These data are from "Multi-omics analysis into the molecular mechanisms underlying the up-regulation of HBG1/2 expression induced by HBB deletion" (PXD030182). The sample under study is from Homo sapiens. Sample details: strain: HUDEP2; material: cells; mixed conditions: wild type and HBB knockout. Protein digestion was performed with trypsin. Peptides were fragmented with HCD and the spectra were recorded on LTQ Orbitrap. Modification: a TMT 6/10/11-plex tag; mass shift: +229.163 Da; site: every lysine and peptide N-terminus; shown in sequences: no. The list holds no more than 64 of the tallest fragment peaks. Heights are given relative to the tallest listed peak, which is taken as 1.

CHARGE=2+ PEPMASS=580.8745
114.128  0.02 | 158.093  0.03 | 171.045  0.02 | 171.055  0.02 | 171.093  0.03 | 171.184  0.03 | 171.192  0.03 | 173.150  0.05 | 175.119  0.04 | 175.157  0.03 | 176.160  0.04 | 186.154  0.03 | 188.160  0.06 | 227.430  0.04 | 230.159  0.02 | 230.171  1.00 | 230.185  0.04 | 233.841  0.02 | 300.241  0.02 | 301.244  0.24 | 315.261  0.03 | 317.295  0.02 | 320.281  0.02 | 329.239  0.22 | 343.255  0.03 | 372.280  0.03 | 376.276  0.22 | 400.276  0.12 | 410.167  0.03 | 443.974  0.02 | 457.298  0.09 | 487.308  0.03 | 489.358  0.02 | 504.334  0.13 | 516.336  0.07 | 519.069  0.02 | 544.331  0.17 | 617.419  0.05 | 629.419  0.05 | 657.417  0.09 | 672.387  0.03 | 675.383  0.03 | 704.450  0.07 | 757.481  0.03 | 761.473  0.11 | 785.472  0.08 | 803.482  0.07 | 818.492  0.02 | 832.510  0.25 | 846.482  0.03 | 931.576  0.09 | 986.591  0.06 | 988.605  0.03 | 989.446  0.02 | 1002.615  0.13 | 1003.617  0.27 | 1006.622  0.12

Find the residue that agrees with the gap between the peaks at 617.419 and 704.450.
gap=87.031; residue=serine (S); residue mass=87.032

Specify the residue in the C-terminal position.
It is lysine (K).

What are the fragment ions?
m/z 376.276: y1 +K
m/z 504.334: y2 +Q
m/z 617.419: y3 +L
m/z 704.450: y4 +S
m/z 761.473: y5 +G
m/z 832.510: y6 +A
m/z 329.239: b1 +V
m/z 400.276: b2 +A
m/z 457.298: b3 +G
m/z 544.331: b4 +S
m/z 657.417: b5 +L
m/z 785.472: b6 +Q
m/z 487.308: y2-NH3
m/z 301.244: a1
m/z 372.280: a2
m/z 516.336: a4
m/z 629.419: a5
m/z 757.481: a6
m/z 230.171: whole tag

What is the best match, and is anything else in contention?
VAGSLQK
Assignment confidence: 99%
Competing matches: none

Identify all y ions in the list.
y1, y2, y3, y4, y5 and y6.